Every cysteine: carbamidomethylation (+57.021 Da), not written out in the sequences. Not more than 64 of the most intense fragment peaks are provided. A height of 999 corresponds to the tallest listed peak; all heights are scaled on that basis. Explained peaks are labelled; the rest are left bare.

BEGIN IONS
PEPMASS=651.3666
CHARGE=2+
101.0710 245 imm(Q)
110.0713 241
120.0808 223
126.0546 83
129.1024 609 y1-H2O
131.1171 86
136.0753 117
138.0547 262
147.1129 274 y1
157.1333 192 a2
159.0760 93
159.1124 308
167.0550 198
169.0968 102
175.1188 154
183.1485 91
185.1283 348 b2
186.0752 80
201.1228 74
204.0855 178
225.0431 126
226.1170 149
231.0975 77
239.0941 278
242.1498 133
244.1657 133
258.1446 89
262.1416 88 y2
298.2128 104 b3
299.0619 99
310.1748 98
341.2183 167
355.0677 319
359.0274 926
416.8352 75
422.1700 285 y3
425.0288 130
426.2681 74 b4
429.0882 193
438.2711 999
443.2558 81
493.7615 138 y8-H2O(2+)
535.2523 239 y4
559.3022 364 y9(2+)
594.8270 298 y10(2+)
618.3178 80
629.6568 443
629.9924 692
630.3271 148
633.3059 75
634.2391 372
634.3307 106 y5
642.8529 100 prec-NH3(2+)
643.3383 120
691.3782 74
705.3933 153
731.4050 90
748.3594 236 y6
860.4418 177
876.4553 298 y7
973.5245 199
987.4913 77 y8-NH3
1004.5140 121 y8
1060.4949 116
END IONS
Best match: LALQKNVICDK
P(correct): 0.99
Mods: only the fixed ones
Chemical formula: C56H100N16O17S
Matched intensity: 32%
Cleavages seen: 10 of 10
Species: Homo sapiens
Measured neutral mass: 1300.719 Da

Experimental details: Source species: Homo sapiens. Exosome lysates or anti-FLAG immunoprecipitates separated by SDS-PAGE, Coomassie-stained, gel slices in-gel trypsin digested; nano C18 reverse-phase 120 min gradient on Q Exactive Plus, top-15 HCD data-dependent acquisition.